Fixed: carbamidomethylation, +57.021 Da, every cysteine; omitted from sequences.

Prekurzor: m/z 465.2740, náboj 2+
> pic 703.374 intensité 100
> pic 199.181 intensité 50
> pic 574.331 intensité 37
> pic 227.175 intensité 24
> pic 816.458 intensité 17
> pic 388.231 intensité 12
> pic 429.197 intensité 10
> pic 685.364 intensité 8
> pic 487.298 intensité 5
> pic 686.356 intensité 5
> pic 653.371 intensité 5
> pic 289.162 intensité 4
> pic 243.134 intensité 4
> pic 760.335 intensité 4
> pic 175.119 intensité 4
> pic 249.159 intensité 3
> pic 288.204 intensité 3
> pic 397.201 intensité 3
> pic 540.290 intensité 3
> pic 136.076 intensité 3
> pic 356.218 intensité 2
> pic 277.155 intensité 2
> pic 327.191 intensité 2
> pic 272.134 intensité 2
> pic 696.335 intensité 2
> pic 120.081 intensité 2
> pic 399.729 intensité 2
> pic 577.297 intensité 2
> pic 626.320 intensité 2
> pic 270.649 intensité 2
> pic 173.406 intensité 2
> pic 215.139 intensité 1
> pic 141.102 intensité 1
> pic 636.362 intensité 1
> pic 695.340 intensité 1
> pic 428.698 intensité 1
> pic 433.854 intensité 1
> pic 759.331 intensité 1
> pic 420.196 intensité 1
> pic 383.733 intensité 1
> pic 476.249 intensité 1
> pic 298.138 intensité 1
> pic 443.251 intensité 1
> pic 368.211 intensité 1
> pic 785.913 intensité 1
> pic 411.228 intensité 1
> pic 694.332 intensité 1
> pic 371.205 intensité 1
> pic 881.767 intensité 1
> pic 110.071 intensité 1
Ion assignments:
- y1, 175.119
- a2, 199.181
- int. LE-CO, 215.139
- b2, 227.175
- int. LE, 243.134
- y2-NH3, 272.134
- y2, 289.162
- b3, 356.218
- y3-NH3, 371.205
- y3, 388.231
- y7-H2O^2, 399.729
- b4, 443.251
- y4, 487.298
- y5, 574.331
- y6-H2O, 685.364
- y6, 703.374
- y7, 816.458
Possible peptides: {"LLESVVNR": 0.99}
Error: -0.8 ppm
Matched intensity: 79%
Bonds covered: 7 of 7
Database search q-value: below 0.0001
Protein's organism: Ferrimicrobium acidiphilum
Residues the ladder does not order: none

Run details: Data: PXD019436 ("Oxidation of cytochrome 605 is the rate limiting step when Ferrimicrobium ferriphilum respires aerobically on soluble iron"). Sample organism: Ferrimicrobium acidiphilum DSM 19497. Sample conditions: strain: DSM 19497; material: cells. For digestion, trypsin was used. MS2 spectra: HCD, acquired on Orbitrap Fusion.